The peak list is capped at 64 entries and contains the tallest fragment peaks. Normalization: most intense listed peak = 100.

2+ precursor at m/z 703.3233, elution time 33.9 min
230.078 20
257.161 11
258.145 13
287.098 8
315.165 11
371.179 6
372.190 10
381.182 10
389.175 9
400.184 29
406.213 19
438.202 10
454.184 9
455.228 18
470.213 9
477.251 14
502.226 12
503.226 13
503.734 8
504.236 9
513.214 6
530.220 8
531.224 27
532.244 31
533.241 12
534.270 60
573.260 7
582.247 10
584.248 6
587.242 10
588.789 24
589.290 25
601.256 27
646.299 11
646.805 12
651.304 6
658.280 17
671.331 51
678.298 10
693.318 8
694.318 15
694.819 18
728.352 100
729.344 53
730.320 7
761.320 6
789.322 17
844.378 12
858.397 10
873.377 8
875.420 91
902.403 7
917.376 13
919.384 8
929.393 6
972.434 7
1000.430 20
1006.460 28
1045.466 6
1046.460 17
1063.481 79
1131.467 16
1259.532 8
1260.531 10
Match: GGDLGMFGHGAMQK
How sure: 99%
Close rivals: none in contention
Modified residues: none
Chemical formula: C59H92N18O18S2
Calculated mass: 1404.6278 Da
Cleavages seen: 12 of 13
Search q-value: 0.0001
Precursor neutral mass: 1404.632 Da
Peak assignments:
230.078 20 b3
257.161 11 y2-H2O
258.145 13 y2-NH3
287.098 8 ?
315.165 11 ?
371.179 6 ?
372.190 10 a5
381.182 10 ?
389.175 9 ?
400.184 29 b5
406.213 19 y3
438.202 10 ?
454.184 9 ?
455.228 18 ?
470.213 9 ?
477.251 14 y4
502.226 12 ?
503.226 13 a6
503.734 8 y9 2+
504.236 9 y9 2+ 13C
513.214 6 b6-H2O
530.220 8 ?
531.224 27 b6
532.244 31 y10 2+
533.241 12 ?
534.270 60 y5
573.260 7 ?
582.247 10 ?
584.248 6 ?
587.242 10 ?
588.789 24 y11 2+
589.290 25 y11 2+ 13C
601.256 27 ?
646.299 11 y12 2+
646.805 12 y12 2+ 13C
651.304 6 ?
658.280 17 ?
671.331 51 y6
678.298 10 b7
693.318 8 ?
694.318 15 parent-H2O 2+
694.819 18 parent-H2O 2+ 13C
728.352 100 y7
729.344 53 ?
730.320 7 ?
761.320 6 ?
789.322 17 ?
844.378 12 ?
858.397 10 y8-NH3
873.377 8 ?
875.420 91 y8
902.403 7 ?
917.376 13 ?
919.384 8 ?
929.393 6 b10
972.434 7 a11
1000.430 20 b11
1006.460 28 y9
1045.466 6 ?
1046.460 17 y10-NH3
1063.481 79 y10
1131.467 16 b12
1259.532 8 b13
1260.531 10 b13 13C

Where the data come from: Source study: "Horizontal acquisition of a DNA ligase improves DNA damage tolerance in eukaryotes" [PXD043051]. This sample is of Adineta vaga origin. Digestion enzyme: trypsin. MS/MS acquired on timsTOF Pro.